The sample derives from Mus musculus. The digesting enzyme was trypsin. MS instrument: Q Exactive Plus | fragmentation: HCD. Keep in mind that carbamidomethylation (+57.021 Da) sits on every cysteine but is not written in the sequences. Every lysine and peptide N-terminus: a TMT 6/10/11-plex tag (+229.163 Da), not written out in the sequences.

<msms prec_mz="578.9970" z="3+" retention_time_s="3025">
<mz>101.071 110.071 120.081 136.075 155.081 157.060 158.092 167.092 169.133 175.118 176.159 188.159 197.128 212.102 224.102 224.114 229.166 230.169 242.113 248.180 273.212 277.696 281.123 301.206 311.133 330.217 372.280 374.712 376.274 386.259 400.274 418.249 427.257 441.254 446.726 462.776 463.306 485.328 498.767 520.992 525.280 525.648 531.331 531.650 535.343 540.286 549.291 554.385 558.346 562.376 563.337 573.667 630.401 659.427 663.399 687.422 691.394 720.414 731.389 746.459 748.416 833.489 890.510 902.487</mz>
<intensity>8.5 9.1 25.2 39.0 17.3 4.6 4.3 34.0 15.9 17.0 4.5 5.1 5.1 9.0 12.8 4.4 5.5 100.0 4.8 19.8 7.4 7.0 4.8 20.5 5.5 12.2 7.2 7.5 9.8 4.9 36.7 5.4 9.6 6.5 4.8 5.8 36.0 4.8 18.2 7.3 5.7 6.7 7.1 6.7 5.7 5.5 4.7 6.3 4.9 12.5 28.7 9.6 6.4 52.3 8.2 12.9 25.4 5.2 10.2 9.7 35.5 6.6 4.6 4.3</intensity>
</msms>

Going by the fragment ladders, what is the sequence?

The uncharged mass of the precursor at m/z 578.9970 (3+) is 1733.969 Da.

y series from the C-terminal end, starting value H2O + H+ (19.018):
y2 463.306: +444.288 = maybe K(+229.16) + S; order not shown
y3 562.376: +99.070 = V
y4 659.427: +97.051 = P
y5 746.459: +87.032 = S
y6 833.489: +87.030 = S
y7 890.510: +57.021 = G
What is left from the last y ion to MH+: 844.47 = residues not identified by this step

With a proton (1.007) as the starting point, the b ladder from the N-terminus reads:
b1 301.206: +300.199 = A with the terminal +229.16
b2 400.274: +99.068 = V
b3 563.337: +163.063 = Y
b4 691.394: +128.057 = Q
b5 748.416: +57.022 = G
b7 902.487: +154.071 = maybe G + P; order not shown

b 748.416 plus y 890.510 differs from the neutral mass plus two protons by 97.06 = P

Combined: AVYQGPGSSPV{444.288}. These steps give only the mass of each gap.

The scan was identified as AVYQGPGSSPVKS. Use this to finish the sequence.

444.288: K[TMT6plex]S, 444.290 by calculation
The whole peptide comes to 1733.972 Da, against 1733.969 measured.

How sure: high
Identified fragments: [(101.071, "Q immonium"), (136.075, "Y immonium"), (155.081, "int GP"), (169.133, "int PV-CO"), (197.128, "int PV"), (212.102, "int GPG"), (224.102, "int PGS-H2O"), (230.169, "tag ion"), (242.113, "int PGS"), (273.212, "a1"), (301.206, "b1"), (330.217, "y4++"), (372.280, "a2"), (400.274, "b2"), (463.306, "y2"), (535.343, "a3"), (554.385, "int PVK"), (562.376, "y3"), (563.337, "b3"), (659.427, "y4"), (663.399, "a4"), (691.394, "b4"), (731.389, "b5-NH3"), (746.459, "y5"), (748.416, "b5"), (833.489, "y6"), (890.510, "y7"), (902.487, "b7")]